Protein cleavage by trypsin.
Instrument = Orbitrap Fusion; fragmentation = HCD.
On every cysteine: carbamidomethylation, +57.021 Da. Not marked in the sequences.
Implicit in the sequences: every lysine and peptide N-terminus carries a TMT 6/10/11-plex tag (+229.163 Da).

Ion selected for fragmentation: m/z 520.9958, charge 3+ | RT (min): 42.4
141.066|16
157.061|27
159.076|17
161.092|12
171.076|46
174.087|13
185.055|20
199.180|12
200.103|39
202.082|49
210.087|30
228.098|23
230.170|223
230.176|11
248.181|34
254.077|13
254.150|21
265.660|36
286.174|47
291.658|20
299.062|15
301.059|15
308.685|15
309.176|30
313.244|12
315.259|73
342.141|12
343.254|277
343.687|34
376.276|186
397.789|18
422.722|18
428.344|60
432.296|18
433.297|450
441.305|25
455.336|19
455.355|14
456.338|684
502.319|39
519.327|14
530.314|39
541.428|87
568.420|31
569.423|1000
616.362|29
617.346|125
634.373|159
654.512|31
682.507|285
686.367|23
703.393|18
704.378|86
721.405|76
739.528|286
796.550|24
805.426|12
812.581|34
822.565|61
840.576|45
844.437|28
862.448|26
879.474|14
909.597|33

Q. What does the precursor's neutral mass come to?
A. It is 1559.966 Da, since (m/z − 1.00728) × 3 gives that value.

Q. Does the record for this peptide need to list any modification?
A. Modifications to report: none.

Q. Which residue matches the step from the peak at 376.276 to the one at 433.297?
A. The peaks are 57.021 apart, matching glycine (G) with residue mass 57.021.

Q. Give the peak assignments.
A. y1 +K = 376.276 | y2 +G = 433.297 | y4 +NS = 634.373 | y5 +S = 721.405 | y7 +GT = 879.474 | b1 +L = 343.254 | b2 +L = 456.338 | b3 +L = 569.423 | b4 +L = 682.507 | b5 +G = 739.528 | b6 +T = 840.576 | y3-18 = 502.319 | y4-18 = 616.362 | y4-17 = 617.346 | y4-18^2+ = 308.685 | y4-17^2+ = 309.176 | y5-18 = 703.393 | y5-17 = 704.378 | y6-17 = 805.426 | y7-17 = 862.448 | b6-18 = 822.565 | b7-18 = 909.597 | a1 = 315.259 | a2 = 428.344 | a3 = 541.428 | a4 = 654.512 | a6 = 812.581 | internal GT-18 = 141.066 | internal GT = 159.076 | internal SN-28 = 174.087 | internal SN = 202.082 | cleaved tag = 230.170

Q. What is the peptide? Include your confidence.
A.
* LLLLGTSNSGK | 0.99

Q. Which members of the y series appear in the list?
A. y1, y2, y4, y5 and y7.

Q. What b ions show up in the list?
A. b1, b2, b3, b4, b5 and b6.

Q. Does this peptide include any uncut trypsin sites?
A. It has none.

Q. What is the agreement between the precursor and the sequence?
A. Error +0.2 ppm vs. calculated m/z 520.9957.